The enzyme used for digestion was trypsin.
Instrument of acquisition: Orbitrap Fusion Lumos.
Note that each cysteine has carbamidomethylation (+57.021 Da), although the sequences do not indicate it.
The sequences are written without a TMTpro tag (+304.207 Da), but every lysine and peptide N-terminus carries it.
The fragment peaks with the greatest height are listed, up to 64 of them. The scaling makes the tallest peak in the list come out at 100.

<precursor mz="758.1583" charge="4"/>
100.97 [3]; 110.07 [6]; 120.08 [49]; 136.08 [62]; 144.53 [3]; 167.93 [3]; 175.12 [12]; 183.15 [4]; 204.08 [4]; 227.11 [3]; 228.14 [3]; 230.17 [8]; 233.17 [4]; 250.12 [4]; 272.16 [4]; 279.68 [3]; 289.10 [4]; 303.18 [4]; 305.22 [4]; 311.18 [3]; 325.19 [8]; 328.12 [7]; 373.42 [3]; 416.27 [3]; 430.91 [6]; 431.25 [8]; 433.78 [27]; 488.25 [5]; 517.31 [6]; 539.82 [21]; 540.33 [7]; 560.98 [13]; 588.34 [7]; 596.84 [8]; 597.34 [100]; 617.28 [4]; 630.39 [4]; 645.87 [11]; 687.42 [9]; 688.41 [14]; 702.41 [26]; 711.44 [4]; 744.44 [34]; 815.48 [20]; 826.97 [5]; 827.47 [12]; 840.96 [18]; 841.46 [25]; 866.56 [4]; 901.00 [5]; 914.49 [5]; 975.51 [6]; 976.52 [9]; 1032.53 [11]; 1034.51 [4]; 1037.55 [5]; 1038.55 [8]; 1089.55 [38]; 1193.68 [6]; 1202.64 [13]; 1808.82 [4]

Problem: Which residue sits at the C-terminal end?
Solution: Arginine, i.e. R.

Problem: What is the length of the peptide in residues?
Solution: Residues: 23.

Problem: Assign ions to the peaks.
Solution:
ion	m/z
immonium F	120.08
immonium Y	136.08
y1	175.12
int. LN	228.14
int. GCA	289.10
y3	303.18
whole tag	305.22
int. PLN	325.19
int. PDD	328.12
y4	416.27
b2^2+	433.78
y10^2+	488.25
y5	517.31
b4^2+	539.82
b5-H2O^2+	588.34
b5^2+	597.34
y6	630.39
b6^2+	645.87
y7	687.42
b7^2+	702.41
y8	744.44
y9	815.48
b9^2+	840.96
b9^2+ isotope	841.46
b2	866.56
b10^2+	914.49
y10	975.51
y11	1032.53
y12	1089.55
b5	1193.68
y13	1202.64

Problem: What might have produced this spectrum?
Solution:
  EKPDDPLNYFIGGCAGGLTLGAR [very strong]